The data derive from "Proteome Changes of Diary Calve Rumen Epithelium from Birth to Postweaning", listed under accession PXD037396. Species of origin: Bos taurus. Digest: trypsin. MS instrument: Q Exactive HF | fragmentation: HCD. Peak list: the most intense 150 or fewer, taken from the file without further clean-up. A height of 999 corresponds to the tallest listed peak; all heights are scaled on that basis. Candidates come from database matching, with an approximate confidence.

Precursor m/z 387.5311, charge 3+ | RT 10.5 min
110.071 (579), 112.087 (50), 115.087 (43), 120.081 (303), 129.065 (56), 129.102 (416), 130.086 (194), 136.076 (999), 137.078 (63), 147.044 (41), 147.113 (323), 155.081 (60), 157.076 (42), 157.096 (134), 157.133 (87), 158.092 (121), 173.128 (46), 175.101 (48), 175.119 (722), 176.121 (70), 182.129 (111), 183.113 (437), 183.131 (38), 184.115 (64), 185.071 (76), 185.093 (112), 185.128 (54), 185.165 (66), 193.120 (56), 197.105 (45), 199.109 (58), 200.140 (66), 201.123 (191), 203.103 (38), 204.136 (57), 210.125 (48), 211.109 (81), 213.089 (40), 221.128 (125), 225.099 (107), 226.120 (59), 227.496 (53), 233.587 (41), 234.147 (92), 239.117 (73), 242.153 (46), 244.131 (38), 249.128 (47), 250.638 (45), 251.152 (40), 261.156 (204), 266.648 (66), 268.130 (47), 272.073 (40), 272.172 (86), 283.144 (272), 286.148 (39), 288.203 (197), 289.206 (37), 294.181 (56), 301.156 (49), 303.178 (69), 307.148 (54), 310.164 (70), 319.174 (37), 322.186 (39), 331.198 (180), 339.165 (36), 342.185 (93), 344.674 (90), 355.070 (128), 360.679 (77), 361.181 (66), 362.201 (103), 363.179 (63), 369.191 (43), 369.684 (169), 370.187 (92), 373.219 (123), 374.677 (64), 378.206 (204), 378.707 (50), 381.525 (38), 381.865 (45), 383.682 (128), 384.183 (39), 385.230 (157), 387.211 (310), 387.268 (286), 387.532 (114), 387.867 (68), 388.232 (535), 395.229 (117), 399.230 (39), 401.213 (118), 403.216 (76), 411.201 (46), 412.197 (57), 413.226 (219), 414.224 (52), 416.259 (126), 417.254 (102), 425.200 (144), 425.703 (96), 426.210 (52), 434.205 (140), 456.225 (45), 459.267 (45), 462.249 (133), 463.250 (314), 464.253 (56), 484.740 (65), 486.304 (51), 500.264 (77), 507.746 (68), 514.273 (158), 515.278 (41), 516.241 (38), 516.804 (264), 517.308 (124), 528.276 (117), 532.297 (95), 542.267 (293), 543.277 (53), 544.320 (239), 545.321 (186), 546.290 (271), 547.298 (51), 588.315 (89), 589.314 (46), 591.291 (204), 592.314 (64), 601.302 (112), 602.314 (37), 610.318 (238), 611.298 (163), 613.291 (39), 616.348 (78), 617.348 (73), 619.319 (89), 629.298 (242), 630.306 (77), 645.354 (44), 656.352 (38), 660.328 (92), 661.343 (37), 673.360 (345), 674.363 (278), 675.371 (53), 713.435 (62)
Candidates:
- QKAWDHFTK (0.75)
Measured neutral mass: 1159.571 Da
Assignments: Imm-H (110.071); y1-H2O (129.102); y1 (147.113); b2-H2O(2+) (120.081); b5 (629.298); y3-NH3 (378.206); y1-NH3 (130.086); b5-H2O (611.298); b4 (514.273); b6(2+) (383.682); y3 (395.229); precursor(3+) (387.532); y4 (532.297); b5 13C (630.306); b8(2+) (507.746); precursor(3+) 13C (387.867); y4(2+) (266.648); b6-H2O(2+) (374.677); b4-NH3(2+) (249.128); precursor-NH3(3+) (381.865); b4 13C (515.278); b6(2+) 13C (384.183); precursor-H2O(3+) (381.525)